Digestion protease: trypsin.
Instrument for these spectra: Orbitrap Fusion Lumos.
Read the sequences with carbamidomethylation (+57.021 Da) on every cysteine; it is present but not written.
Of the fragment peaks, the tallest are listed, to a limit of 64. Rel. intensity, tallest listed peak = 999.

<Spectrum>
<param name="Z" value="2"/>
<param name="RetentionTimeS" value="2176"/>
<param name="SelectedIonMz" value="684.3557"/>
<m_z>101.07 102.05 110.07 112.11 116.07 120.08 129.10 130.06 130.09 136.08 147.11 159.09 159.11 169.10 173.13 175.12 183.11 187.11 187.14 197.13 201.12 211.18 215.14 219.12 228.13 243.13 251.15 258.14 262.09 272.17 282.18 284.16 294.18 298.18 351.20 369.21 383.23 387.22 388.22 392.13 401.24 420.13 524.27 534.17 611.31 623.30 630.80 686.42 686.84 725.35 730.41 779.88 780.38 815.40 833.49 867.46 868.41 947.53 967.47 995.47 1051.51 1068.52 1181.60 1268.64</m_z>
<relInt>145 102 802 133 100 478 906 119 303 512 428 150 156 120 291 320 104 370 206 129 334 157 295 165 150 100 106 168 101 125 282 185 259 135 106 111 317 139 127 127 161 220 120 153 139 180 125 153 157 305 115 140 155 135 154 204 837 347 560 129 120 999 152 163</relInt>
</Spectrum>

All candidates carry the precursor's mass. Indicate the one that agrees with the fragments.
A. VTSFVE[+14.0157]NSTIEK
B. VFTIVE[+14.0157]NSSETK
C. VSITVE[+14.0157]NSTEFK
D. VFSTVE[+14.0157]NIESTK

C. Ion types: b and y; matched: 3 for A, 2 for B, 12 for C and 2 for D.

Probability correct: 90%
Identified fragments:
102.05: immonium E
120.08: immonium F
129.10: y1-H2O
130.09: y1-NH3
147.11: y1
159.11: a2
169.10: b2-H2O
173.13: int(SI-CO)
183.11: int(SI-H2O)
187.11: b2
187.14: int(IT-CO)
197.13: int(IT-H2O)
201.12: int(SI)
215.14: int(IT)
243.13: int(VE[+14.0157])
282.18: b3-H2O
294.18: y2
383.23: b4-H2O
401.24: b4
524.27: y4
611.31: y5
725.35: y6
868.41: y7
967.47: y8
1068.52: y9
1181.60: y10
1268.64: y11